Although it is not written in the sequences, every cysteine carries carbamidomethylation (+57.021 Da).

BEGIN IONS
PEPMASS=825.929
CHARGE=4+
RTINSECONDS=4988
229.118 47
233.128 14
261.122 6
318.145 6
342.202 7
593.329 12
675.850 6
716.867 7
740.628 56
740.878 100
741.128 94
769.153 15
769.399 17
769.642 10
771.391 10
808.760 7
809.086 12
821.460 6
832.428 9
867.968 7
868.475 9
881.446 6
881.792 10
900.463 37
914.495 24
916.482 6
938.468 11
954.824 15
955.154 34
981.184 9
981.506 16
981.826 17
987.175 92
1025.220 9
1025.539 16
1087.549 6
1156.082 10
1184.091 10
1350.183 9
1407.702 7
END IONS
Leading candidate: DLLPYGFAIHHAGMTRVDRTLVEDLFADK
Confidence in the match: 0.90
Chemical formula: C149H230N40O43S | Matched intensity: 68% | Protein match: U5 small nuclear ribonucleoprotein 200 kDa helicase (SNRNP200, O75643) | Location: 776-804 | Protein's organism: Homo sapiens
Explained peaks:
y5 593.329
y19(2+) 1087.549
y20(2+) 1156.082
y21(3+) 808.760
y22(3+) 832.428
y23(3+) 881.446
y24(2+) 1350.183
y24(3+) 900.463
y25(3+) 954.824
y26(3+) 987.175
y26(4+) 740.628
b2 229.118
b3 342.202
internal PYG 318.145
y26(4+) isotope 740.878
y26(4+) 2nd isotope 741.128
y25(3+) isotope 955.154

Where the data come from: Organism: Homo sapiens. Sample details: strain: U2OS; treatment: hydroxyurea; time: 24 h; extract: His10-SUMO-2 conjugate purification (denaturing). enzyme=trypsin. Precursors were fragmented using HCD.